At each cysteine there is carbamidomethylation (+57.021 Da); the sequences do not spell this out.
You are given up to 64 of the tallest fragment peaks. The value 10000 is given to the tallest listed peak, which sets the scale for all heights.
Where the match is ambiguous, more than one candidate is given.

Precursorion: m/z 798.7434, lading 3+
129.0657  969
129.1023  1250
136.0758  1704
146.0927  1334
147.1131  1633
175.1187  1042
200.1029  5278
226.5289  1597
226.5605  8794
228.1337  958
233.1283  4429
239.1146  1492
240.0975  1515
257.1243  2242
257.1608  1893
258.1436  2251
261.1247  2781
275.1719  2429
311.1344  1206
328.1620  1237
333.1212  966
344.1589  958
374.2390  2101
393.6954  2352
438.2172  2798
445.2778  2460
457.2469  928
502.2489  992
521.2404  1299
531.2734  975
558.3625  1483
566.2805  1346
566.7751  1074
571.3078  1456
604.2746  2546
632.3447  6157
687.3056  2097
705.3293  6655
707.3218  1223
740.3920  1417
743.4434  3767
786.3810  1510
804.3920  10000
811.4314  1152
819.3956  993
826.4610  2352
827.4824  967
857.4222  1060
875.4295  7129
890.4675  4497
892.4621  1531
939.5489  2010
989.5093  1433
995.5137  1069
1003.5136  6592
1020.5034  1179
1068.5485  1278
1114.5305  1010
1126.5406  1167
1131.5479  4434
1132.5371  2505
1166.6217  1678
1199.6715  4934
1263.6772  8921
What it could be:
- KGEM[+15.9949]AATVAQQPYLM[+15.9949]GQLAVQK (very strong, 99%)
Molecular formula: C103H172N28O33S2
Calculated monoisotopic mass: 2393.2083 Da
Precursor mass error: +0.0 ppm
Intensity explained: 64%
Bond coverage: 13 of 21
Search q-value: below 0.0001
Protein's organism: Fervidobacterium pennivorans
Precursor neutral mass: 2393.208 Da
Residues the ladder does not order: K1-A6, Y13-M15, G16-Q17
Ion assignments:
129.1023,y1-H2O
136.0758,Imm-Y
147.1131,y1
200.1029,internal-AQ
228.1337,internal-VQ
233.1283,internal-PY-CO
257.1243,internal-QQ
257.1608,y2-H2O
258.1436,y2-NH3
261.1247,internal-PY
275.1719,y2
328.1620,internal-AQQ
333.1212,internal-M[+15.9949]GQ
344.1589,b7-H2O++
374.2390,y3
393.6954,b8-H2O++
438.2172,b9++
445.2778,y4
502.2489,b10++
521.2404,internal-PYLM[+15.9949]
558.3625,y5
566.2805,b11++
604.2746,b6
632.3447,y11++
705.3293,b7
740.3920,b8-CH4SO
743.4434,y7
786.3810,b8-H2O
804.3920,b8
811.4314,b9-CH4SO
857.4222,b9-H2O
875.4295,b9
1114.5305,b11-NH3
1131.5479,b11
1166.6217,y10
1263.6772,y11

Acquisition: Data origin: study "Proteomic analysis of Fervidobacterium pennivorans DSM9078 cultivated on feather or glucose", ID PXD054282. Organism: Fervidobacterium pennivorans DSM 9078. The sample: strain: DSM 9078; genome: CP003260. Enzymatic digestion was performed using trypsin. The instrument used was Orbitrap Exploris 480.